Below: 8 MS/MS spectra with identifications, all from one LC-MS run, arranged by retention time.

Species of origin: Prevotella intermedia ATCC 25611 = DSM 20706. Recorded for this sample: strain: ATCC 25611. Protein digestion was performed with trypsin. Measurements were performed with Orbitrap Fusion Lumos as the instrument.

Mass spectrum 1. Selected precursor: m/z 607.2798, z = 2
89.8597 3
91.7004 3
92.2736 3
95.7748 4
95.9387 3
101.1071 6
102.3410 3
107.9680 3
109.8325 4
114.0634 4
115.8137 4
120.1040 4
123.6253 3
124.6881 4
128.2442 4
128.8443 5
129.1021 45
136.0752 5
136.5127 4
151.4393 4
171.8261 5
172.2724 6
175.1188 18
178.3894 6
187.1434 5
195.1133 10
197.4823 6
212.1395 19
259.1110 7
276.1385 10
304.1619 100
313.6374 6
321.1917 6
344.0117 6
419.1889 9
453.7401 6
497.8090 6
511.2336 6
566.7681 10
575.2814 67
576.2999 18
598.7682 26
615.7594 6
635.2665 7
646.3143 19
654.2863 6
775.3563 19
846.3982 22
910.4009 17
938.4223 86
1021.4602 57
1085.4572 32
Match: KM[Oxidation]YENIDER (confidence 99%)
Modified residues: oxidation on M2 | Chemical formula: C50H80N14O19S | Calculated mass: 1212.5445 Da | Error: +0.5 ppm
Assignments: 101.1071 -> a1; 136.0752 -> immonium Y; 175.1188 -> y1; 212.1395 -> b2-CH4SO; 259.1110 -> b2-NH3; 276.1385 -> b2; 304.1619 -> y2; 419.1889 -> y3; 575.2814 -> precursor-CH4SO++; 598.7682 -> precursor-NH3++; 646.3143 -> y5; 775.3563 -> y6; 846.3982 -> b7-CH4SO; 910.4009 -> b7; 938.4223 -> y7; 1021.4602 -> y8-CH4SO; 1085.4572 -> y8

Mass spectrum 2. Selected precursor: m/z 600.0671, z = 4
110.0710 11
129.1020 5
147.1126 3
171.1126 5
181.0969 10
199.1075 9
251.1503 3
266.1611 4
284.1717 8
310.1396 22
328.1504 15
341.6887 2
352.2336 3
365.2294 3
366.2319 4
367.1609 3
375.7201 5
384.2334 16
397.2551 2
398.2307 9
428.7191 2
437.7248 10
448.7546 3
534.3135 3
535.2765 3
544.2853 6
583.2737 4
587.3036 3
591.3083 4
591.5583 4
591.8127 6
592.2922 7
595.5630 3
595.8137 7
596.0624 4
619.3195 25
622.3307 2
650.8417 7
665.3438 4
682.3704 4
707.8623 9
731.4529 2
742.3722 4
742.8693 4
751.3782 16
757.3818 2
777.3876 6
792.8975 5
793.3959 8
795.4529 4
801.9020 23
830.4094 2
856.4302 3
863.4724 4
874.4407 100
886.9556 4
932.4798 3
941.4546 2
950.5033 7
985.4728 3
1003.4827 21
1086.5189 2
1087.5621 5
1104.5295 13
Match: KVHLM[Oxidation]GLTSNGGVHSSLEHLHK (confidence 99%)
Modified residues: oxidation on M5 | Chemical formula: C103H169N33O31S | Calculated mass: 2396.2383 Da | Error: +0.4 ppm | Taxon: Prevotella intermedia
Assignments: 110.0710 -> immonium H; 129.1020 -> y1-H2O; 147.1126 -> y1; 266.1611 -> y2-H2O; 284.1717 -> y2; 341.6887 -> b6++; 365.2294 -> b3; 397.2551 -> y3; 398.2307 -> b7++; 448.7546 -> b8++; 534.3135 -> y4; 535.2765 -> y9-H2O++; 544.2853 -> y9++; 595.5630 -> precursor-H2O++++; 595.8137 -> precursor-NH3++++; 596.0624 -> precursor-NH3++++ iso1; 622.3307 -> y11++; 650.8417 -> y12++; 665.3438 -> b6-NH3; 682.3704 -> b6; 707.8623 -> y13++; 731.4529 -> b7-CH4SO; 742.3722 -> y14-H2O++; 742.8693 -> y14-NH3++; 751.3782 -> y14++; 792.8975 -> y15-H2O++; 793.3959 -> y15-NH3++; 795.4529 -> b7; 801.9020 -> y15++; 863.4724 -> y7; 886.9556 -> y17++; 932.4798 -> b18++; 950.5033 -> y8; 1087.5621 -> y9

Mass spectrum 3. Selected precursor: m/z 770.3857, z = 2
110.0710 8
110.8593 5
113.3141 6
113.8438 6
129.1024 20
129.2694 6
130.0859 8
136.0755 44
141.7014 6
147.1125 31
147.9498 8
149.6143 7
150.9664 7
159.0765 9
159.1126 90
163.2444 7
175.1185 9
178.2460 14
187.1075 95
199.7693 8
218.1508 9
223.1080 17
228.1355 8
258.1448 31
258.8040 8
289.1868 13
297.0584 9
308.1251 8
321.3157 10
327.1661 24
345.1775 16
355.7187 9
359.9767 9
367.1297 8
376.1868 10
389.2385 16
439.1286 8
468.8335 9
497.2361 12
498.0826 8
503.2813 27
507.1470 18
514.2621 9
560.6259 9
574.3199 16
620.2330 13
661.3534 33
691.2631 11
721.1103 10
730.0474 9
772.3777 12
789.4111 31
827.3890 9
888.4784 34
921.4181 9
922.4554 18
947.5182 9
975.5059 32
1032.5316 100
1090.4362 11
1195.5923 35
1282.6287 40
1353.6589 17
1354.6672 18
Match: SVASYGSVQSANLEK (confidence 99%)
Modified residues: none | Chemical formula: C65H106N18O25 | Calculated mass: 1538.7577 Da | Error: -0.5 ppm
Assignments: 129.1024 -> y1-H2O; 130.0859 -> y1-NH3; 136.0755 -> immonium Y; 147.1125 -> y1; 159.0765 -> int AS; 159.1126 -> a2; 187.1075 -> b2; 228.1355 -> int VQ; 258.1448 -> b3; 308.1251 -> int SYG; 327.1661 -> b4-H2O; 345.1775 -> b4; 389.2385 -> y3; 503.2813 -> y4; 574.3199 -> y5; 661.3534 -> y6; 772.3777 -> y7-NH3; 789.4111 -> y7; 888.4784 -> y8; 975.5059 -> y9; 1032.5316 -> y10; 1195.5923 -> y11; 1282.6287 -> y12; 1353.6589 -> y13; 1354.6672 -> y13 iso1

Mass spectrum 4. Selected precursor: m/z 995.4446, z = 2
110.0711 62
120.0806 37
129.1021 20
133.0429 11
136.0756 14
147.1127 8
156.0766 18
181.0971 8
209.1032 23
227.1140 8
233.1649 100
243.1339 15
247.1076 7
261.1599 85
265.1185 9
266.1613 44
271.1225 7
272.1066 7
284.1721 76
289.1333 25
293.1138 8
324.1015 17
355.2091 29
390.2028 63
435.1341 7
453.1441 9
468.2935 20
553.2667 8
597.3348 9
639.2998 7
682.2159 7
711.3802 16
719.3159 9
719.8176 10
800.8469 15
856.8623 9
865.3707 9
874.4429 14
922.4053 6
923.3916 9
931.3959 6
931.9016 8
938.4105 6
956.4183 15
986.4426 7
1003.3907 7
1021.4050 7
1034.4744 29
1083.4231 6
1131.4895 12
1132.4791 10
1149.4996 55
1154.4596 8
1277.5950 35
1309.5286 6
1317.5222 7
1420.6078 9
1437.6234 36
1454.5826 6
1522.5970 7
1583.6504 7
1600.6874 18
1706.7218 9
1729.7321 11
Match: FLEYC[Carbamidomethyl]KDC[Carbamidomethyl]YNELAHK (confidence 99%)
Modified residues: carbamidomethylation on C5 and carbamidomethylation on C8 | Chemical formula: C88H128N22O27S2 | Calculated mass: 1988.8761 Da | Error: -0.7 ppm | Taxon: Prevotella intermedia
Assignments: 110.0711 -> immonium H; 120.0806 -> immonium F; 129.1021 -> y1-H2O; 133.0429 -> immonium C(cam); 136.0756 -> immonium Y; 147.1127 -> y1; 209.1032 -> int AH; 233.1649 -> a2; 243.1339 -> int LE; 261.1599 -> b2; 265.1185 -> int EY-CO; 266.1613 -> y2-H2O; 284.1721 -> y2; 289.1333 -> int C[Carbamidomethyl]K; 293.1138 -> int EY; 324.1015 -> int YC[Carbamidomethyl]; 355.2091 -> y3; 390.2028 -> b3; 435.1341 -> int EYC[Carbamidomethyl]-H2O; 453.1441 -> int EYC[Carbamidomethyl]; 468.2935 -> y4; 553.2667 -> b4; 597.3348 -> y5; 639.2998 -> y10++; 711.3802 -> y6; 719.3159 -> y11++; 719.8176 -> y11++ iso1; 800.8469 -> y12++; 856.8623 -> y13-NH3++; 865.3707 -> y13++; 874.4429 -> y7; 938.4105 -> b7-H2O; 956.4183 -> b7; 986.4426 -> precursor-H2O++; 1034.4744 -> y8; 1131.4895 -> y9-H2O; 1132.4791 -> y9-NH3; 1149.4996 -> y9; 1277.5950 -> y10; 1420.6078 -> y11-NH3; 1437.6234 -> y11; 1522.5970 -> b11; 1583.6504 -> y12-NH3; 1600.6874 -> y12; 1706.7218 -> b13; 1729.7321 -> y13

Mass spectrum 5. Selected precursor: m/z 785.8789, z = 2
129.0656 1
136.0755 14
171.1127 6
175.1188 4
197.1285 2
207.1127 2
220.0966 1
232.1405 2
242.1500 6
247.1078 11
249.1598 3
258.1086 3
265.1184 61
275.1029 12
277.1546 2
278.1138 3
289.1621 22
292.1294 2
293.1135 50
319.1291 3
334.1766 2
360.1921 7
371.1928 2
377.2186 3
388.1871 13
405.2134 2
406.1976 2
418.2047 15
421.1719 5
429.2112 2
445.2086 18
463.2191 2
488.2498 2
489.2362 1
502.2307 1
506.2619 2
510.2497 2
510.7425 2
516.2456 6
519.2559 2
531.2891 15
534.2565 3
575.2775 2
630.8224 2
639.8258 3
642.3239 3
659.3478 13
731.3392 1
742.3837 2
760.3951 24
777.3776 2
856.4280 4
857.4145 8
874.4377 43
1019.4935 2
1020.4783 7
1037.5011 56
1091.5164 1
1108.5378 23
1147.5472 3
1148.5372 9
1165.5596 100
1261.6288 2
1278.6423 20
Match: EYIGAYNTQLEGGR (confidence 99%)
Modified residues: none | Chemical formula: C68H103N19O24 | Calculated mass: 1569.7423 Da | Error: +0.6 ppm
Assignments: 129.0656 -> int GA; 136.0755 -> immonium Y; 171.1127 -> int IG; 175.1188 -> y1; 232.1405 -> y2; 242.1500 -> int QL; 249.1598 -> int YI-CO; 265.1184 -> a2; 275.1029 -> b2-H2O; 277.1546 -> int YI; 278.1138 -> int YN; 289.1621 -> y3; 292.1294 -> int GAY; 293.1135 -> b2; 334.1766 -> int YIG; 371.1928 -> int QLE; 388.1871 -> b3-H2O; 405.2134 -> int YIGA; 406.1976 -> b3; 418.2047 -> y4; 429.2112 -> y8-NH3++; 445.2086 -> b4-H2O; 463.2191 -> b4; 506.2619 -> a5; 510.2497 -> y9-H2O++; 510.7425 -> y9-NH3++; 516.2456 -> b5-H2O; 519.2559 -> y9++; 531.2891 -> y5; 534.2565 -> b5; 630.8224 -> y12-H2O++; 639.8258 -> y12++; 642.3239 -> y6-NH3; 659.3478 -> y6; 742.3837 -> y7-H2O; 760.3951 -> y7; 856.4280 -> y8-H2O; 857.4145 -> y8-NH3; 874.4377 -> y8; 1019.4935 -> y9-H2O; 1020.4783 -> y9-NH3; 1037.5011 -> y9; 1091.5164 -> y10-NH3; 1108.5378 -> y10; 1147.5472 -> y11-H2O; 1148.5372 -> y11-NH3; 1165.5596 -> y11; 1261.6288 -> y12-NH3; 1278.6423 -> y12

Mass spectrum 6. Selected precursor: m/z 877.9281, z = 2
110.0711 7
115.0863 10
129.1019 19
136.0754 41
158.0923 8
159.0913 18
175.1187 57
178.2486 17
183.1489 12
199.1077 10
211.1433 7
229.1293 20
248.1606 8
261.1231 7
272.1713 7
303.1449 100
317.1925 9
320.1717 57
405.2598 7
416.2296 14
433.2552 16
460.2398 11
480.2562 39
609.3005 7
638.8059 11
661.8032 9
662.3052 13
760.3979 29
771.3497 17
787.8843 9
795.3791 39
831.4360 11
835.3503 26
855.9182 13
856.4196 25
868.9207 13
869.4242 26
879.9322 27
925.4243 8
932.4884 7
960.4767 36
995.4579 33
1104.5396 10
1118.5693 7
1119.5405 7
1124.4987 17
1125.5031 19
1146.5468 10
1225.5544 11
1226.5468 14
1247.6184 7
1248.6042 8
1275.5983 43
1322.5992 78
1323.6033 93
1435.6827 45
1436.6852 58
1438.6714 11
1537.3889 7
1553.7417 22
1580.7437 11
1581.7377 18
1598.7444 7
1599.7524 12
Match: YRLPTEAEWEYAAR (confidence 99%)
Modified residues: none | Chemical formula: C80H115N21O24 | Calculated mass: 1753.8424 Da | Error: -0.4 ppm
Assignments: 136.0754 -> immonium Y; 158.0923 -> y1-NH3; 159.0913 -> immonium W; 175.1187 -> y1; 183.1489 -> int LP-CO; 199.1077 -> int PT; 211.1433 -> int LP; 229.1293 -> y2-NH3; 303.1449 -> b2-NH3; 317.1925 -> y3; 320.1717 -> b2; 405.2598 -> a3; 433.2552 -> b3; 480.2562 -> y4; 609.3005 -> y5; 661.8032 -> y11++; 662.3052 -> y11++ iso1; 760.3979 -> b6; 787.8843 -> y13-NH3++; 795.3791 -> y6; 831.4360 -> b7; 868.9207 -> precursor-H2O++; 869.4242 -> precursor-H2O++ iso1; 932.4884 -> a8; 960.4767 -> b8; 995.4579 -> y8; 1124.4987 -> y9; 1125.5031 -> y9 iso1; 1146.5468 -> b9; 1225.5544 -> y10; 1275.5983 -> b10; 1322.5992 -> y11; 1323.6033 -> y11 iso1; 1435.6827 -> y12; 1436.6852 -> y12 iso1; 1438.6714 -> b11; 1580.7437 -> b13; 1581.7377 -> b13 iso1

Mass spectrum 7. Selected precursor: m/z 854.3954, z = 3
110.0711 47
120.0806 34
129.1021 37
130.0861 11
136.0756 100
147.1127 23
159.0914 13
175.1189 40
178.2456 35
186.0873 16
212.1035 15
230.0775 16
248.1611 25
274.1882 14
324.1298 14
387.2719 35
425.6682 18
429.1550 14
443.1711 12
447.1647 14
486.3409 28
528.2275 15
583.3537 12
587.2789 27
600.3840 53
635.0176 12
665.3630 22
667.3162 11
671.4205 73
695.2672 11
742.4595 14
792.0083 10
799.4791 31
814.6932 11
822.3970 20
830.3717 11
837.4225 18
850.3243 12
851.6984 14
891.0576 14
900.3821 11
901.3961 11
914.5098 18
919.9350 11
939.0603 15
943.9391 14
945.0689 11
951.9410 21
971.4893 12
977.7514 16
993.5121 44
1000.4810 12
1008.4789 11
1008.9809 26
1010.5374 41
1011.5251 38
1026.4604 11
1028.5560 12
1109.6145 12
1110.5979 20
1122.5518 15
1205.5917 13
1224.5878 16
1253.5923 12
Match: GC[Carbamidomethyl]QTVIGSDNFLM[Oxidation]EGVHISHDTK (confidence 90%)
Modified residues: carbamidomethylation on C2 and oxidation on M13 | Chemical formula: C107H169N31O38S2 | Calculated mass: 2560.1686 Da | Error: -1.7 ppm | Taxon: Prevotella intermedia
Assignments: 110.0711 -> immonium H; 120.0806 -> immonium F; 129.1021 -> y1-H2O; 130.0861 -> y1-NH3; 147.1127 -> y1; 248.1611 -> y2; 429.1550 -> b4-H2O; 447.1647 -> b4; 528.2275 -> b5-H2O; 587.2789 -> y5; 822.3970 -> y14++; 837.4225 -> y7; 900.3821 -> b9-H2O; 919.9350 -> y17-CH4SO++; 951.9410 -> y17++; 993.5121 -> y9; 1008.4789 -> y18++; 1008.9809 -> y18++ iso1; 1122.5518 -> y10; 1205.5917 -> y11-CH4SO

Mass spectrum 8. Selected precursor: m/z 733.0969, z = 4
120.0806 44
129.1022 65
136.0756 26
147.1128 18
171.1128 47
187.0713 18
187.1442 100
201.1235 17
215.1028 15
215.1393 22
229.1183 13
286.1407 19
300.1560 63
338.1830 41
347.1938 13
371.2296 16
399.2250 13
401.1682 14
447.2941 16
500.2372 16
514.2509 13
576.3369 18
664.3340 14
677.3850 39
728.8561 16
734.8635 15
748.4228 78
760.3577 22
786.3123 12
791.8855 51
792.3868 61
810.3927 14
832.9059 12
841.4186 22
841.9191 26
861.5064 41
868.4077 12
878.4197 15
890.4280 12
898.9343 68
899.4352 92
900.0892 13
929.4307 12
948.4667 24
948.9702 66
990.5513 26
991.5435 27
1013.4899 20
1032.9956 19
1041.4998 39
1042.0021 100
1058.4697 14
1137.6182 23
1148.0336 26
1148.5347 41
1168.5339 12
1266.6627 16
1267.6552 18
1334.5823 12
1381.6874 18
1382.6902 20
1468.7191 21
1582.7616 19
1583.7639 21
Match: TIEYKPETSFNYEAGAHLNLMGGQMK (confidence 90%)
Modified residues: none | Chemical formula: C129H197N33O41S2 | Calculated mass: 2928.3786 Da | Error: -6.9 ppm
Assignments: 120.0806 -> immonium F; 129.1022 -> y1-H2O; 136.0756 -> immonium Y; 147.1128 -> y1; 187.1442 -> a2; 215.1393 -> b2; 664.3340 -> y13++; 728.8561 -> y14++; 810.3927 -> y15++; 878.4197 -> y8; 1148.0336 -> y21++; 1148.5347 -> y21++ iso1